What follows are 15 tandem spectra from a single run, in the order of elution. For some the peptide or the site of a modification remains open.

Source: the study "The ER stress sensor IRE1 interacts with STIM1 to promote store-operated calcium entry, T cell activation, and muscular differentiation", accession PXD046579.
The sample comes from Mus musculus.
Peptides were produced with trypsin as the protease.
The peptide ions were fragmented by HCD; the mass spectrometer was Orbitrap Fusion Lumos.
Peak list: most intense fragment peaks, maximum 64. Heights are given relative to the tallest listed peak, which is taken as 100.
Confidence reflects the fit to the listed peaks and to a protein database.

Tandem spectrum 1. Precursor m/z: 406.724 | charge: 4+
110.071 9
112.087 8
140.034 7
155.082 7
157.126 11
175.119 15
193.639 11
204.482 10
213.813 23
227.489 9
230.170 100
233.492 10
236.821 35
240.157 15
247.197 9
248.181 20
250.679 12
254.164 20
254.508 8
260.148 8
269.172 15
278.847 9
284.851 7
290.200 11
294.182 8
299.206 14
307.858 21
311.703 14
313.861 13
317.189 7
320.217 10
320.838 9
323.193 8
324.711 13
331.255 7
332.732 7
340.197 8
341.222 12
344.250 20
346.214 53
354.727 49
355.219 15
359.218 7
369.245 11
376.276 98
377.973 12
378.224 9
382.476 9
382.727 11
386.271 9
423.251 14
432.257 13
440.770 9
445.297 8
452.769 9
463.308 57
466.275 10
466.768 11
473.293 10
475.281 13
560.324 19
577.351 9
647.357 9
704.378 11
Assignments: 376.28 = y1 +K[TMT6plex], 463.31 = y2 +S, 577.35 = y3 +N, 386.27 = b1 +[TMT6plex]-R, 193.64 = b1^2, 320.22 = b3^2 +PR, 213.81 = b3^3, 320.84 = b6^3 +S[Phospho]PG, 445.30 = y2-H2O, 560.32 = y3-NH3, 647.36 = y4-NH3, 704.38 = y5-NH3, 311.70 = b3-NH3^2, 354.73 = b4-H3PO4^2, 475.28 = b7-H3PO4^2, 112.09 = R-NH3 immonium, 230.17 = tag ion
What it could be:
1) [TMT6plex]-RPRS[Phospho]PGSNSK[TMT6plex] | probable, 90%
2) [TMT6plex]-RPRSPGS[Phospho]NSK[TMT6plex] | outside chance, 5%
Too few site-determining ions to place the modification firmly.
Monoisotopic mass: 1622.8659 Da
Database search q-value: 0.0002
From protein: General transcription factor II-I (Gtf2i, Q9ESZ8)
Species: Mus musculus
Neutral mass: 1622.867 Da

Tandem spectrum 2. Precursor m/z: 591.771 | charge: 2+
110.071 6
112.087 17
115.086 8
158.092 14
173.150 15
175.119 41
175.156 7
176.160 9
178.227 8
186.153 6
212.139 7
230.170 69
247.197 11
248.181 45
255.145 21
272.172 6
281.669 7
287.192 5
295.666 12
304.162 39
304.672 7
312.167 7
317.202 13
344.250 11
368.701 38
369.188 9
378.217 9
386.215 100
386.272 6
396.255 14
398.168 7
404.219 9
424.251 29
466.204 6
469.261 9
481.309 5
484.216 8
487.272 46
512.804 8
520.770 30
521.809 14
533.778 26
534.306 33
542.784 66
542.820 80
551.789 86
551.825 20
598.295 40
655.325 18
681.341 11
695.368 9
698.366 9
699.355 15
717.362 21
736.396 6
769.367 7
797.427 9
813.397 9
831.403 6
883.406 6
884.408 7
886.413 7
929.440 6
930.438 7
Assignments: 175.12 = y1 +R, 272.17 = y2 +P, 386.22 = y4 +GG, 598.30 = y6 +PD, 317.20 = b1 +[TMT6plex]-S, 158.09 = y1-NH3, 255.15 = y2-NH3, 312.17 = y3-NH3, 369.19 = y4-NH3, 484.22 = y5-NH3, 487.27 = b3-H3PO4, 699.36 = b5-H3PO4, 813.40 = b7-H3PO4, 542.78 = p-H3PO4^2, 112.09 = R-NH3 immonium, 230.17 = tag ion
What it could be:
1) [TMT6plex]-STS[Phospho]PDGGPR | probable, 90%
2) [TMT6plex]-ST[Phospho]SPDGGPR | outside chance, 10%
Too few site-determining ions to place the modification firmly.
Monoisotopic mass: 1181.5281 Da
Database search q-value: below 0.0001
From protein: GRB10-interacting GYF protein 1 (Gigyf1, Q99MR1)
Species: Mus musculus
Neutral mass: 1181.527 Da

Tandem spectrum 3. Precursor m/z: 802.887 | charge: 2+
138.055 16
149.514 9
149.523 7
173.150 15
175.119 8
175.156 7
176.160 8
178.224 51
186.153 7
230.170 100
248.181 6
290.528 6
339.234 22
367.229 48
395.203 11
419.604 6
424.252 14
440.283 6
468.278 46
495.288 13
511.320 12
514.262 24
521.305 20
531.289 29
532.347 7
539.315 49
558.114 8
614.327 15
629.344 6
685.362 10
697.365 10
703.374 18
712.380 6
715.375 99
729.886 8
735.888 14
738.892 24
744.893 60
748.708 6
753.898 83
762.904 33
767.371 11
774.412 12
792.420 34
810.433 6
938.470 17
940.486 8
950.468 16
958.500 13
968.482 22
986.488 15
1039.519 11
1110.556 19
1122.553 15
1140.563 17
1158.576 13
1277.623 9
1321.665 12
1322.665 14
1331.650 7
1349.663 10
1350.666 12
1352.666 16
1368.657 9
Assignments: 531.29 = y5, 715.38 = y7 +PS, 367.23 = b1 +[TMT6plex]-H, 468.28 = b2 +T, 539.32 = b3 +A, 514.26 = y5-NH3, 697.37 = y7-H2O, 968.48 = y10-H3PO4, 1039.52 = y11-H3PO4, 1140.56 = y12-H3PO4, 521.31 = b3-H2O, 792.42 = b6-H3PO4, 339.23 = a1, 440.28 = a2, 511.32 = a3, 753.90 = p-H3PO4^2, 230.17 = tag ion
What it could be:
1) [TMT6plex]-HTAPSS[Phospho]PSPGTRT | favoured, 80%
Neutral mass: 1603.759 Da

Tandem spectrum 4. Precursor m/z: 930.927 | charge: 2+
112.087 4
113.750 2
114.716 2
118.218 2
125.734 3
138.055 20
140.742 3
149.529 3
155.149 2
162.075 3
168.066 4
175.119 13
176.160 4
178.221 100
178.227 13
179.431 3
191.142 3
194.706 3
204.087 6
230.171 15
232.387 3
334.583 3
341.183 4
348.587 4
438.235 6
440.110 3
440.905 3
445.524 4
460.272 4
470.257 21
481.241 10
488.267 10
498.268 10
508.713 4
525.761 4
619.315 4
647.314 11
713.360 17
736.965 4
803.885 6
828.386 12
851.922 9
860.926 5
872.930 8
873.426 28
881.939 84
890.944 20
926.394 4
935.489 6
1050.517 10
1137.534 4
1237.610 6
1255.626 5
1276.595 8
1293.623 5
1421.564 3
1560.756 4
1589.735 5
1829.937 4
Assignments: 175.12 = y1 +R, 498.27 = y4 +PPE, 713.36 = y6 +SQ, 828.39 = y7 +D, 1293.62 = y11, 647.31 = y11^2, 481.24 = y4-NH3, 926.39 = y8-NH3, 1276.60 = y11-NH3, 470.26 = b4-H3PO4, 935.49 = b8-H3PO4, 1050.52 = b9-H3PO4, 525.76 = b9-H3PO4^2, 881.94 = p-H3PO4^2, 112.09 = R-NH3 immonium, 230.17 = tag ion
What it could be:
1) [TMT6plex]-GGGS[Phospho]PPRDDSQPPER | probable, 90%
Monoisotopic mass: 1859.8366 Da
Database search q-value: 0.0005
From protein: Transcription factor IIIB 90 kDa subunit (Brf1, Q8CFK2)
Species: Mus musculus
Neutral mass: 1859.839 Da

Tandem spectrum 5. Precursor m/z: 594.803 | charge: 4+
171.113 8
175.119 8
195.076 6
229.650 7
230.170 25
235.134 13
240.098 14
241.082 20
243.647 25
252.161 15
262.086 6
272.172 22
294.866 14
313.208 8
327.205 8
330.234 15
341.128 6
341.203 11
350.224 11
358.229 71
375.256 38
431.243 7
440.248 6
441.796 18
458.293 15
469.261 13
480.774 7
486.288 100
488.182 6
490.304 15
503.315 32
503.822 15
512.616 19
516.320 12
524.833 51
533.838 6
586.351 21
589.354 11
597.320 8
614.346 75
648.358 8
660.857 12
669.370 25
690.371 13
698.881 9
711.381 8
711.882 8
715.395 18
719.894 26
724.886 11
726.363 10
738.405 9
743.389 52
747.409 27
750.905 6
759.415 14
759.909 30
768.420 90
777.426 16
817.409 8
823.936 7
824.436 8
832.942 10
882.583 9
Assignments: 175.12 = y1 +R, 272.17 = y2 +P, 882.58 = y5 +PK[TMT6plex]R, 441.80 = y5^2, 294.87 = y5^3, 817.41 = y11^2, 358.23 = b1 +[TMT6plex]-Q, 486.29 = b2 +Q, 614.35 = b3 +Q, 743.39 = b4 +E, 524.83 = y7-H3PO4^2, 589.35 = y8-H3PO4^2, 669.37 = y9-H3PO4^2, 719.89 = y10-H3PO4^2, 768.42 = y11-H3PO4^2, 832.94 = y12-H3PO4^2, 469.26 = b2-NH3, 597.32 = b3-NH3, 726.36 = b4-NH3, 330.23 = a1, 458.29 = a2, 586.35 = a3, 715.40 = a4, 262.09 = internal TC[Carbamidomethyl], 488.18 = internal EPTC[Carbamidomethyl], 230.17 = tag ion
What it could be:
1) [TMT6plex]-QQQEPTC[Carbamidomethyl]EPS[Phospho]PK[TMT6plex]RPR | secure, 99%
Monoisotopic mass: 2375.1823 Da
From protein: High mobility group protein HMGI-C (Hmga2, P52927)
Species: Mus musculus
Neutral mass: 2375.183 Da

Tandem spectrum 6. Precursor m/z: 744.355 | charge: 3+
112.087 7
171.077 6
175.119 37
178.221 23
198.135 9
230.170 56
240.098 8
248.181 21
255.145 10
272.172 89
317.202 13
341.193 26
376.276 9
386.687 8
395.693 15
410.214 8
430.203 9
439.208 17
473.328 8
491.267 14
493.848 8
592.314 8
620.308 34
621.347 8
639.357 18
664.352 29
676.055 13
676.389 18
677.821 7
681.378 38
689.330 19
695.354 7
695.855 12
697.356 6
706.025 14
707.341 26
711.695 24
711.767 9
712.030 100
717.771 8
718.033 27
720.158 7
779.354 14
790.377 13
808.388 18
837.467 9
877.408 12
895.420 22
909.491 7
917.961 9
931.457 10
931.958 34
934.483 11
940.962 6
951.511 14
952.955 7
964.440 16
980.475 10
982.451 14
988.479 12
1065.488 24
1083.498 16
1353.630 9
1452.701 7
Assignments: 175.12 = y1 +R, 272.17 = y2 +P, 779.35 = y6, 317.20 = b1 +[TMT6plex]-S, 491.27 = b3 +SS, 620.31 = b4 +E, 707.34 = b5 +S, 808.39 = b6 +T, 895.42 = b7 +S, 982.45 = b8 +S, 1083.50 = b9 +T, 1353.63 = b12 +VNG, 1452.70 = b13 +V, 255.15 = y2-NH3, 341.19 = y3-H3PO4, 681.38 = y6-H3PO4, 837.47 = y8-H3PO4, 951.51 = y9-H3PO4, 689.33 = b5-H2O, 790.38 = b6-H2O, 877.41 = b7-H2O, 964.44 = b8-H2O, 1065.49 = b9-H2O, 931.46 = b17-H3PO4^2, 592.31 = a4, 711.70 = p-H3PO4^3, 112.09 = R-NH3 immonium, 230.17 = tag ion
What it could be:
1) [TMT6plex]-SSSESTSSTVNGVPSRS[Phospho]PR | probable, 95%
Monoisotopic mass: 2230.0430 Da
From protein: Histone-lysine N-methyltransferase ASH1L (Ash1l, Q99MY8)
Species: Mus musculus
Neutral mass: 2230.043 Da

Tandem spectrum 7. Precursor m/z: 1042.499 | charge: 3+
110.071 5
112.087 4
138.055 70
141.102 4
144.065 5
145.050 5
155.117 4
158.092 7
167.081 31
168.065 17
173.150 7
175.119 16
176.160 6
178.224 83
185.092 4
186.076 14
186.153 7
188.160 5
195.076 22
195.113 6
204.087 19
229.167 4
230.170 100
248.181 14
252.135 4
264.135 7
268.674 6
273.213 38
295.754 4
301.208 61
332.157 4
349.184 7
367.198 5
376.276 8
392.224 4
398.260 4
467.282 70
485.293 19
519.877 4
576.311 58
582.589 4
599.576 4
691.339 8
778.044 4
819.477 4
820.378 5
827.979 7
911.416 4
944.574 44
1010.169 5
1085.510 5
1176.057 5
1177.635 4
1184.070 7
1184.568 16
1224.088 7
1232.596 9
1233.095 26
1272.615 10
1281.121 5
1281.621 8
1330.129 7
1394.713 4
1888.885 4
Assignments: 175.12 = y1 +R, 349.18 = y3 +SS, 576.31 = y6 +GAV, 691.34 = y7 +D, 820.38 = y8 +E, 1177.64 = y9 +K[TMT6plex], 1184.07 = y21^2, 1232.60 = y22^2 +P, 1281.12 = y23^2 +P, 301.21 = b1 +[TMT6plex]-A, 398.26 = b2 +P, 158.09 = y1-NH3, 332.16 = y3-NH3, 1224.09 = y22-NH3^2, 1272.62 = y23-NH3^2, 467.28 = b3-H3PO4, 273.21 = a1, 367.20 = internal PPTA, 112.09 = R-NH3 immonium, 230.17 = tag ion, 1184.57 = y21^2 isotope, 1281.62 = y23^2 isotope
What it could be:
1) [TMT6plex]-APS[Phospho]PPPTASNSSNSQSEK[TMT6plex]EDGAVSSR | favoured, 80%
Neutral mass: 3124.475 Da

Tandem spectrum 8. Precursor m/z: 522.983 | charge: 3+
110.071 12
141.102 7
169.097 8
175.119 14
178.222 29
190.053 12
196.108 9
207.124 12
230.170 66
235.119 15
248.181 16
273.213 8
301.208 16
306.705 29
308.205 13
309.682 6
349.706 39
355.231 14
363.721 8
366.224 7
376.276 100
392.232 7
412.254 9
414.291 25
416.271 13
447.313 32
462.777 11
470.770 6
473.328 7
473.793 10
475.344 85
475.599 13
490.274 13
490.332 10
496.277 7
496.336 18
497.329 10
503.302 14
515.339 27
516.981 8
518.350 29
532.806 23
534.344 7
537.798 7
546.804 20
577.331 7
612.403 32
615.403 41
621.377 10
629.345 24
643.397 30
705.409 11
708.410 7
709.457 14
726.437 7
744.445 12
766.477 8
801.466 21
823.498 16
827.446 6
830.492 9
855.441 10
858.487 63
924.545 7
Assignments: 376.28 = y1 +K[TMT6plex], 475.34 = y2 +V, 612.40 = y3 +H, 306.71 = y3^2, 709.46 = y4 +P, 355.23 = y4^2, 766.48 = y5 +G, 823.50 = y6 +G, 412.25 = y6^2, 924.55 = y7 +T, 462.78 = y7^2, 577.33 = y9^2 +TQ, 301.21 = b1 +[TMT6plex]-A, 414.29 = b2 +L, 515.34 = b3 +T, 643.40 = b4 +Q, 744.45 = b5 +T, 801.47 = b6 +G, 858.49 = b7 +G, 546.80 = b9^2 +PH, 497.33 = b3-H2O, 726.44 = b5-H2O, 537.80 = b9-H2O^2, 273.21 = a1, 615.40 = a4, 830.49 = a7, 516.98 = p-H2O^3, 207.12 = internal PH-CO, 235.12 = internal PH, 110.07 = H immonium, 230.17 = tag ion
What it could be:
1) [TMT6plex]-ALTQTGGPHVK[TMT6plex] | secure, 99%
Monoisotopic mass: 1565.9295 Da
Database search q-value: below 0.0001
From protein: Filamin-A (Flna, Q8BTM8)
Species: Mus musculus
Neutral mass: 1565.927 Da

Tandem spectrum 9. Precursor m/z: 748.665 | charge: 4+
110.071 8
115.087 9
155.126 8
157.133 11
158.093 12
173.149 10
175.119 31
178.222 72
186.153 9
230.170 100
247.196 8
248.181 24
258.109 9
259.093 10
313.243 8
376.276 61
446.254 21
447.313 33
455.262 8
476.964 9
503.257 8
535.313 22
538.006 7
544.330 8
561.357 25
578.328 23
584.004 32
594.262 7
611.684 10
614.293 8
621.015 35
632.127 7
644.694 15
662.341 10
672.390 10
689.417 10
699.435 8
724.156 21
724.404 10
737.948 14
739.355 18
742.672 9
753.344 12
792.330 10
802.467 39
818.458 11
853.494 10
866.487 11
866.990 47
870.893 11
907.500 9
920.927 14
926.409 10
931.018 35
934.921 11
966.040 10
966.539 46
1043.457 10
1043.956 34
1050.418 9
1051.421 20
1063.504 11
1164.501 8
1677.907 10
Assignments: 376.28 = y1 +K[TMT6plex], 447.31 = y2 +A, 561.36 = y3 +N, 689.42 = y4 +Q, 818.46 = y5 +E, 737.95 = b7^2, 802.47 = b8^2 +E, 535.31 = b8^3, 866.99 = b9^2 +E, 578.33 = b9^3, 931.02 = b10^2 +Q, 621.02 = b10^3, 966.54 = b11^2 +A, 644.69 = b11^3, 544.33 = y3-NH3, 672.39 = y4-NH3, 230.17 = tag ion
What it could be:
1) [TMT6plex]-K[TMT6plex]K[TMT6plex]EENSAEEQALEEQNAK[TMT6plex] | secure, 99%
Monoisotopic mass: 2990.6332 Da
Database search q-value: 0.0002
From protein: Something about silencing protein 10 (Utp3, Q9JI13)
Species: Mus musculus
Neutral mass: 2990.631 Da

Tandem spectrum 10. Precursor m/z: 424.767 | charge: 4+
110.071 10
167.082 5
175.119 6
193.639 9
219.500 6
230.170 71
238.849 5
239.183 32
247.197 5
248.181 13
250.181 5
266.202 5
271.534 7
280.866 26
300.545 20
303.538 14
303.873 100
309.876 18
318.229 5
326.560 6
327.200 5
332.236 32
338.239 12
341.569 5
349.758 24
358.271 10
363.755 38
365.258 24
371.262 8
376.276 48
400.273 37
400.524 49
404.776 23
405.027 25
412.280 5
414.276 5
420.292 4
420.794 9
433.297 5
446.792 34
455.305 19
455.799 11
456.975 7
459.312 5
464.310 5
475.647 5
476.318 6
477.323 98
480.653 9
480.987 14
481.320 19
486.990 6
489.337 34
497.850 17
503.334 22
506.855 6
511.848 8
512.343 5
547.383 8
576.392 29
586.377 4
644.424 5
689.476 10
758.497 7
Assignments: 376.28 = y1 +K[TMT6plex], 477.32 = y2 +T, 576.39 = y3 +V, 689.48 = y4 +I, 193.64 = b1^2 +[TMT6plex]-R, 420.79 = b3^2 +K[TMT6plex]P, 280.87 = b3^3, 459.31 = y2-H2O, 758.50 = y5-H3PO4, 363.76 = b2-NH3^2, 412.28 = b3-NH3^2, 455.31 = b4-H3PO4^2, 511.85 = b5-H3PO4^2, 400.27 = p-H3PO4^4, 230.17 = tag ion, 400.52 = p-H3PO4^4 isotope
What it could be:
1) [TMT6plex]-RK[TMT6plex]PS[Phospho]IVTK[TMT6plex] | secure, 98%
Monoisotopic mass: 1695.0417 Da
From protein: Transcriptional regulator ATRX (Atrx, Q61687)
Species: Mus musculus
Neutral mass: 1695.039 Da

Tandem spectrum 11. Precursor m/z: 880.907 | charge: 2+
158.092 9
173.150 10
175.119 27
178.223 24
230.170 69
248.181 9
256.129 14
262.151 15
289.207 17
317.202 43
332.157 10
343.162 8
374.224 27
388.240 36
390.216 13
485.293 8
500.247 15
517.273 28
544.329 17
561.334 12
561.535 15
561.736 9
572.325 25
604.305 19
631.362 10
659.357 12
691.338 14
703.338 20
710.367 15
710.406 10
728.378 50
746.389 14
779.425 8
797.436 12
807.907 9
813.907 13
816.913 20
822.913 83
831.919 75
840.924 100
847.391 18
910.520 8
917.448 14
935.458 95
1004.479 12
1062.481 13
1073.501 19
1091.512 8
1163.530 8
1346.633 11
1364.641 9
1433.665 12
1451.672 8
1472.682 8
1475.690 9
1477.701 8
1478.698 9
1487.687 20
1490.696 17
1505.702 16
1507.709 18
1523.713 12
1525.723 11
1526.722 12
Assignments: 175.12 = y1 +R, 262.15 = y2 +S, 517.27 = y5 +PAS, 604.31 = y6 +S, 691.34 = y7 +S, 935.46 = y9 +PF, 317.20 = b1 +[TMT6plex]-S, 374.22 = b2 +G, 572.33 = b4 +PT, 659.36 = b5 +S, 158.09 = y1-NH3, 332.16 = y3-NH3, 500.25 = y5-NH3, 917.45 = y9-H2O, 1004.48 = y10-H3PO4, 1091.51 = y11-H3PO4, 1346.63 = y14-H3PO4, 728.38 = b6-H3PO4, 289.21 = a1, 544.33 = a4, 631.36 = a5, 831.92 = p-H3PO4^2, 256.13 = internal GPT, 343.16 = internal GPTS, 230.17 = tag ion
What it could be:
1) [TMT6plex]-SGPTSS[Phospho]PFSSPASSR | probable, 95%
Monoisotopic mass: 1759.7981 Da
Neutral mass: 1759.799 Da

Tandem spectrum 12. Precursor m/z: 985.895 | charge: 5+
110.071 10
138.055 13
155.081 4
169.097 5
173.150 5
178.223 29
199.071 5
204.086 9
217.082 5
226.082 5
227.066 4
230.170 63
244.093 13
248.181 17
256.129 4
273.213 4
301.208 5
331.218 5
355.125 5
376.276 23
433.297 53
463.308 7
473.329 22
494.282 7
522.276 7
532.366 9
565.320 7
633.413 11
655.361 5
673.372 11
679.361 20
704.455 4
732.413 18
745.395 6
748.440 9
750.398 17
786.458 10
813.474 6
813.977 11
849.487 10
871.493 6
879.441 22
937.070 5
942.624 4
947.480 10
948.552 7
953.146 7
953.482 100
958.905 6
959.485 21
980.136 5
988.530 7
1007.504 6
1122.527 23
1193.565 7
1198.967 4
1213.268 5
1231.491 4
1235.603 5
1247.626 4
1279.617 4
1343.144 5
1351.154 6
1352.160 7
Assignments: 376.28 = y1 +K[TMT6plex], 433.30 = y2 +G, 532.37 = y3 +V, 633.41 = y4 +T, 748.44 = y5 +D, 849.49 = y6 +T, 948.55 = y7 +V, 331.22 = b1 +[TMT6plex]-T, 494.28 = b2 +Y, 565.32 = b3 +A, 679.36 = b4 +N, 750.40 = b5 +A, 879.44 = b6 +E, 1007.50 = b7 +Q, 1122.53 = b8 +D, 1235.60 = b9 +L, 673.37 = y11-H2O^2, 230.17 = tag ion
What it could be:
1) [TMT6plex]-TYANAEQDLAS[Phospho]EDDSVSGSGK[TMT6plex]ESK[TMT6plex]PVENGMLVTDTVGK[TMT6plex] | outside chance, 20%
2) [TMT6plex]-TYANAEQDLASEDDS[Phospho]VSGSGK[TMT6plex]ESK[TMT6plex]PVENGMLVTDTVGK[TMT6plex] | outside chance, 20%
3) [TMT6plex]-TYANAEQDLASEDDSVSGSGK[TMT6plex]ES[Phospho]K[TMT6plex]PVENGMLVTDTVGK[TMT6plex] | outside chance, 15%
4) [TMT6plex]-TYANAEQDLASEDDSVS[Phospho]GSGK[TMT6plex]ESK[TMT6plex]PVENGMLVTDTVGK[TMT6plex] | outside chance, 15%
Too few site-determining ions to place the modification firmly.
Neutral mass: 4924.439 Da

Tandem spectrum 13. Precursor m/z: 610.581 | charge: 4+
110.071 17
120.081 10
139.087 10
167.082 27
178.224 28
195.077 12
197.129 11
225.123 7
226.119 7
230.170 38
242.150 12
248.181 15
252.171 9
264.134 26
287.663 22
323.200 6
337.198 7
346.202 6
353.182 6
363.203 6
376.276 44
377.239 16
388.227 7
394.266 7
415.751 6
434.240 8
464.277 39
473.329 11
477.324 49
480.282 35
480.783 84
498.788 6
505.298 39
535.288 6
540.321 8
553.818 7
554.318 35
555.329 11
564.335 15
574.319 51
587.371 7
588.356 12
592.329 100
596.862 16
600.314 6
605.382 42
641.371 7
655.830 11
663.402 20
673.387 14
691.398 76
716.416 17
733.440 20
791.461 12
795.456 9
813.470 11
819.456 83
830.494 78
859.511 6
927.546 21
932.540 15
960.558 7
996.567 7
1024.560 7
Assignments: 376.28 = y1 +K[TMT6plex], 477.32 = y2 +T, 605.38 = y3 +Q, 733.44 = y4 +Q, 830.49 = y5 +P, 415.75 = y5^2, 927.55 = y6 +P, 464.28 = y6^2, 377.24 = b1 +[TMT6plex]-F, 505.30 = b2 +Q, 592.33 = b3 +S, 691.40 = b4 +V, 819.46 = b5 +Q, 932.54 = b6 +I, 587.37 = y3-H2O, 588.36 = y3-NH3, 716.42 = y4-NH3, 813.47 = y5-NH3, 996.57 = y7-H3PO4, 498.79 = y7-H3PO4^2, 555.33 = y8-H3PO4^2, 641.37 = y10-H3PO4^2, 574.32 = b3-H2O, 673.39 = b4-H2O, 564.34 = a3, 663.40 = a4, 791.46 = a5, 226.12 = internal PQ, 242.15 = internal QI, 120.08 = F immonium, 230.17 = tag ion
What it could be:
1) [TMT6plex]-FQSVQIQATLS[Phospho]PPQQTK[TMT6plex] | favoured, 80%
2) [TMT6plex]-FQSVQIQAT[Phospho]LSPPQQTK[TMT6plex] | outside chance, 15%
Too few site-determining ions to place the modification firmly.
From protein: ATP-dependent RNA helicase DHX29 (Dhx29, Q6PGC1)
Species: Mus musculus
Neutral mass: 2438.295 Da

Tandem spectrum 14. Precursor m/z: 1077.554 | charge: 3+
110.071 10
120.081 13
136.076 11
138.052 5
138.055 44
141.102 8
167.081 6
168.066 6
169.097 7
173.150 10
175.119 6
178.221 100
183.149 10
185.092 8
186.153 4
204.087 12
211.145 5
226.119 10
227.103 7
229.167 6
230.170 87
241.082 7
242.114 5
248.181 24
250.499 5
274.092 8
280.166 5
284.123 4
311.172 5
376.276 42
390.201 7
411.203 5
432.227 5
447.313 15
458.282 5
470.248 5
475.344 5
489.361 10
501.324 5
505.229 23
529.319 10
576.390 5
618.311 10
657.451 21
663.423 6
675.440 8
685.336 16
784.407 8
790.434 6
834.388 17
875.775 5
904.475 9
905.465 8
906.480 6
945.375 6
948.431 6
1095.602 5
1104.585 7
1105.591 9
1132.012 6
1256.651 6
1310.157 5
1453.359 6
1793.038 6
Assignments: 376.28 = y1 +K[TMT6plex], 489.36 = y2 +L, 675.44 = y3 +W, 1256.65 = y17^2, 390.20 = b1 +[TMT6plex]-C[Carbamidomethyl], 505.23 = b2 +D, 618.31 = b3 +I, 834.39 = b5 +TD, 948.43 = b6 +N, 136.08 = Y immonium, 230.17 = tag ion
What it could be:
1) [TMT6plex]-C[Carbamidomethyl]DITDNQSEVADK[TMT6plex]TEDYLWLK[TMT6plex] | probable, 90%
Monoisotopic mass: 3229.6421 Da
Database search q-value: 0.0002
From protein: Nuclear pore complex protein Nup93 (Nup93, Q8BJ71)
Species: Mus musculus
Neutral mass: 3229.640 Da

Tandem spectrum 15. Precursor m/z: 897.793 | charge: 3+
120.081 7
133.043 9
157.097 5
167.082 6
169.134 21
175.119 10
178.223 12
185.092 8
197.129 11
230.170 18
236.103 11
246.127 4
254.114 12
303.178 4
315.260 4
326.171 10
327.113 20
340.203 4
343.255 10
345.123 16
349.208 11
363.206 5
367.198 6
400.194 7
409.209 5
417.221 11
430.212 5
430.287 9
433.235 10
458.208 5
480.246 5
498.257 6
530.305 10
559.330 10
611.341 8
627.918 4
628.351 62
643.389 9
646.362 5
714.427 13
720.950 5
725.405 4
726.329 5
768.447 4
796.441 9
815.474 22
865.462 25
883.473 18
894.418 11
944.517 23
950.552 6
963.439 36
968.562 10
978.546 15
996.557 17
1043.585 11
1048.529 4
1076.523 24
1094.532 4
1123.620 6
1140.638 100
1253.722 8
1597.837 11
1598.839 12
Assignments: 175.12 = y1 +R, 303.18 = y2 +Q, 417.22 = y3 +N, 530.31 = y4 +I, 643.39 = y5 +L, 714.43 = y6 +A, 815.47 = y7 +T, 944.52 = y8 +E, 1043.59 = y9 +V, 1140.64 = y10 +P, 1253.72 = y11 +L, 1597.84 = y14 +PSC[Carbamidomethyl], 343.26 = b1 +[TMT6plex]-L, 430.29 = b2 +S, 559.33 = b3 +E, 726.33 = b4 +S[Phospho], 894.42 = b6 +PA, 1094.53 = b8 +SL, 400.19 = y3-NH3, 1123.62 = y10-NH3, 628.35 = b4-H3PO4, 725.41 = b5-H3PO4, 796.44 = b6-H3PO4, 883.47 = b7-H3PO4, 963.44 = b7-H2O, 996.56 = b8-H3PO4, 1076.52 = b8-H2O, 315.26 = a1, 157.10 = internal PS-CO, 167.08 = internal PS-H2O, 169.13 = internal PV-CO, 185.09 = internal PS, 197.13 = internal PV, 326.17 = internal PVE, 327.11 = internal PSC[Carbamidomethyl]-H2O, 345.12 = internal PSC[Carbamidomethyl], 458.21 = internal LPSC[Carbamidomethyl], 498.26 = internal PVETA, 611.34 = internal PVETAL, 133.04 = C(cam) immonium, 230.17 = tag ion, 1598.84 = y14 isotope
What it could be:
1) [TMT6plex]-LSES[Phospho]PASLPSC[Carbamidomethyl]LPVETALINQR | secure, 99%
Monoisotopic mass: 2690.3553 Da
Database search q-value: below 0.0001
From protein: Autophagy-related protein 2 homolog A (Atg2a, Q6P4T0)
Species: Mus musculus
Neutral mass: 2690.357 Da